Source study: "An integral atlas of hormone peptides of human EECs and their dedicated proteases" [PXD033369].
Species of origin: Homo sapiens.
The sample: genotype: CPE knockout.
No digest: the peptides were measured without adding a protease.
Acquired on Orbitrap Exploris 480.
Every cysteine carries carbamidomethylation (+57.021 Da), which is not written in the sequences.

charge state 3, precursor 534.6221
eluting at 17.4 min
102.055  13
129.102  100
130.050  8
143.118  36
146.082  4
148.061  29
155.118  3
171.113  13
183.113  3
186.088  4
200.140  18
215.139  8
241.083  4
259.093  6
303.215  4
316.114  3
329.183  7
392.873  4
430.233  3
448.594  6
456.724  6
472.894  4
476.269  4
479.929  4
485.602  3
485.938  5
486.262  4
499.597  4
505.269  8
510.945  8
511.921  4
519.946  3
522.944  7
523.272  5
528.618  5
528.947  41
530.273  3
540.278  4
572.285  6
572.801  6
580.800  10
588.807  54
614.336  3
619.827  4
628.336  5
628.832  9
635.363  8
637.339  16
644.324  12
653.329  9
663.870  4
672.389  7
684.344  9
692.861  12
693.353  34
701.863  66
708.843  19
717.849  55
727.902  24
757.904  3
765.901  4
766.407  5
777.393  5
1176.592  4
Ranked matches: {"AKELTAEKRLEGQE": "99%"}
Mods: none
Chemical formula: C67H116N20O25
Share of listed intensity explained: 45%
Bonds covered: 9 of 13
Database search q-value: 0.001
From protein: Chromogranin-A (CHGA, P10645)
Position in protein: 349-362
Taxon: Homo sapiens
Marked peaks:
* 701.863 = y12^2+
* 528.947 = precursor-17^3+
* 693.353 = y12-17^2+
* 148.061 = y1
* 727.902 = b13^2+
* 200.140 = b2
* 637.339 = y11^2+
* 102.055 = immonium E
* 692.861 = y12-18^2+
* 580.800 = y10^2+
* 628.832 = y11-17^2+
* 130.050 = y1-18
* 510.945 = y13^3+
* 635.363 = b11^2+
* 215.139 = internal LT
* 329.183 = b3
* 259.093 = y2-17
* 572.285 = y10-17^2+
* 528.618 = precursor-18^3+
* 628.336 = y11-18^2+
* 663.870 = b12^2+
* 186.088 = internal GQ
* 183.113 = b2-17
* 316.114 = y3-17
* 530.273 = y9^2+
* 430.233 = y7^2+